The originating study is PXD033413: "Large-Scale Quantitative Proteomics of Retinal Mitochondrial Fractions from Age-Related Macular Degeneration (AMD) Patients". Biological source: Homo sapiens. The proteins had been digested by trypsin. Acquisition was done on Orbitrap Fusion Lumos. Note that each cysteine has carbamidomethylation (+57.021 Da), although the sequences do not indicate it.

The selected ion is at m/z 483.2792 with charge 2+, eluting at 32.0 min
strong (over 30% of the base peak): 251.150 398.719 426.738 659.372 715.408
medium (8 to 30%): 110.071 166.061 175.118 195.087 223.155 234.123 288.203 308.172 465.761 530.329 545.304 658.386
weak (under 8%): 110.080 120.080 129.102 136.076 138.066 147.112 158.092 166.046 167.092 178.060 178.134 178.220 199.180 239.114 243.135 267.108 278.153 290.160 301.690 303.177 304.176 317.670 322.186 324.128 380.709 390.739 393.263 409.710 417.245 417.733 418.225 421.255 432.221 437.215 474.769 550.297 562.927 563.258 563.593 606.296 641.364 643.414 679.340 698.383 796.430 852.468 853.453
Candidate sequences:
#1 IHGLLEAGR: confident
Modifications: none
Calculated monoisotopic mass: 964.5454 Da
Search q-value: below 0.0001
Source protein: Spectrin beta chain, non-erythrocytic 2 (SPTBN2, O15020)
Protein positions: 1228-1236
Organism: Homo sapiens
Precursor neutral mass: 964.544 Da
Stretches of unproven order: A7-G8
Peaks accounted for: 110.071 [immonium H] | 158.092 [y1-NH3] | 167.092 [int. HG-CO] | 175.118 [y1] | 195.087 [int. HG] | 223.155 [a2] | 243.135 [int. LE] | 251.150 [b2] | 290.160 [b3-H2O] | 303.177 [y3] | 308.172 [b3] | 393.263 [a4] | 417.733 [y8-H2O^2] | 418.225 [y8-NH3^2] | 421.255 [b4] | 426.738 [y8^2] | 432.221 [y4] | 474.769 [p-NH3^2] | 545.304 [y5] | 641.364 [y6-NH3] | 658.386 [y6] | 698.383 [y7-NH3] | 715.408 [y7] | 852.468 [y8]
Likely co-fragmented peptide: LGHELELR (2+, m/z 483.77): 288.203 [y2] | 417.245 [y3] | 437.215 [b4] | 530.329 [y4] | 550.297 [b5] | 659.372 [y5] | 679.340 [b6] | 796.430 [y6] | 853.453 [y7]